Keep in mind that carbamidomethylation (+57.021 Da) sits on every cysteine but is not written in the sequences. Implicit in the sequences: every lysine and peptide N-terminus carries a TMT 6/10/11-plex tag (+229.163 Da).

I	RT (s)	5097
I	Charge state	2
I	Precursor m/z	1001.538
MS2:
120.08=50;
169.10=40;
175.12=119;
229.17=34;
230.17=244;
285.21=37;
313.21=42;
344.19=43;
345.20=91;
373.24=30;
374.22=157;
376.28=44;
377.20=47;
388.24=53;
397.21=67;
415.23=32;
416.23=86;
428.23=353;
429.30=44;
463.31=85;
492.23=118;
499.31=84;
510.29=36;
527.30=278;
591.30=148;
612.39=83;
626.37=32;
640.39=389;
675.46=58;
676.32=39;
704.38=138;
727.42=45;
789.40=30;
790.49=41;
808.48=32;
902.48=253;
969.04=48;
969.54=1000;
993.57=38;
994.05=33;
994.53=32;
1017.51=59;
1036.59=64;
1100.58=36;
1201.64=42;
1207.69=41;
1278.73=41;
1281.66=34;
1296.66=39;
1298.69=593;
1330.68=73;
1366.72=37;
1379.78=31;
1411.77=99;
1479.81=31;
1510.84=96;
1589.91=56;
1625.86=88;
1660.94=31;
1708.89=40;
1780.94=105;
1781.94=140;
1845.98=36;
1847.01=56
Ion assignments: 175.12 -> y1 +R, 676.32 -> y6, 789.40 -> y7 +L, 902.48 -> y8 +L, 1017.51 -> y9 +D, 1201.64 -> y11 +AI, 1298.69 -> y12 +P, 1411.77 -> y13 +I, 1510.84 -> y14 +V, 1625.86 -> y15 +D, 377.20 -> b1 +M(+15.99), 492.23 -> b2 +D, 591.30 -> b3 +V, 704.38 -> b4 +I, 1100.58 -> b8, 1281.66 -> y12-NH3, 428.23 -> b2-CH4SO, 527.30 -> b3-CH4SO, 640.39 -> b4-CH4SO, 808.48 -> b6-CH4SO, 1036.59 -> b8-CH4SO, 969.54 -> precursor-CH4SO²⁺, 397.21 -> int(PAID), 510.29 -> int(PAIDL), 230.17 -> intact tag
Proposed peptide: M(+15.99)DVIPAIDLLGGQCVR (confidence 99%)
Elemental formula: C83[13C]4H149N22[15N]O26S2
Calculated monoisotopic mass: 2001.0590 Da
Intensity explained: 68%
Taxon: Synechococcus elongatus
Observed mass: 2001.061 Da

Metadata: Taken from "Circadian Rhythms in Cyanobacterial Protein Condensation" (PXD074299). The biological material was derived from Synechococcus elongatus PCC 7942 = FACHB-805. Sample details: strain: PCC 7942; time: dawn; extract: soluble supernatant fraction. The protein sample was treated with trypsin for digestion. Spectra were recorded on Orbitrap Fusion Lumos using HCD fragmentation.